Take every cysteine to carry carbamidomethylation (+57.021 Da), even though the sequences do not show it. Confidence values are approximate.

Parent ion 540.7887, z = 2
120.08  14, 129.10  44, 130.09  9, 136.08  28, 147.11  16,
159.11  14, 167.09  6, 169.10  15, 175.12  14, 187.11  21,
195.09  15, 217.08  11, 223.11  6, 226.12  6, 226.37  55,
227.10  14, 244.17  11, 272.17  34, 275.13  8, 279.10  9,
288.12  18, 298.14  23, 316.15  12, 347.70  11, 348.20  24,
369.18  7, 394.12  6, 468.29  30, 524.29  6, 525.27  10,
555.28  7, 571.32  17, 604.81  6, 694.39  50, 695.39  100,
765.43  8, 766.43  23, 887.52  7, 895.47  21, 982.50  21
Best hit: VSEAPEPVPR (secure)
PTMs: none; Molecular formula: C47H77N13O16; Monoisotopic mass: 1079.5611 Da; Precursor mass error: +1.6 ppm; Explained intensity: 34%; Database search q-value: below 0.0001; Source protein: Microtubule-associated serine/threonine-protein kinase 4 (MAST4, O15021); Protein positions: 5-14; Taxon: Homo sapiens; Measured neutral mass: 1079.563 Da; Order not fixed by the main ion series: V1-S2, P5-E6, P7-V8
Peaks accounted for:
- 159.11: a2
- 169.10: b2-18
- 175.12: y1
- 187.11: b2
- 272.17: y2
- 288.12: internal SEA
- 298.14: b3-18
- 316.15: b3
- 347.70: y6^2
- 369.18: b4-18
- 468.29: y4
- 694.39: y6
- 765.43: y7

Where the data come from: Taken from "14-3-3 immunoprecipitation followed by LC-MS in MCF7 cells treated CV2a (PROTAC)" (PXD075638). Sample origin: Homo sapiens. The sample: strain: MCF7; material: cells; extract: pan-14-3-3 immunoprecipitation. Peptides were produced with trypsin as the protease. The instrument in this experiment was Orbitrap Exploris 480; ions were fragmented by HCD.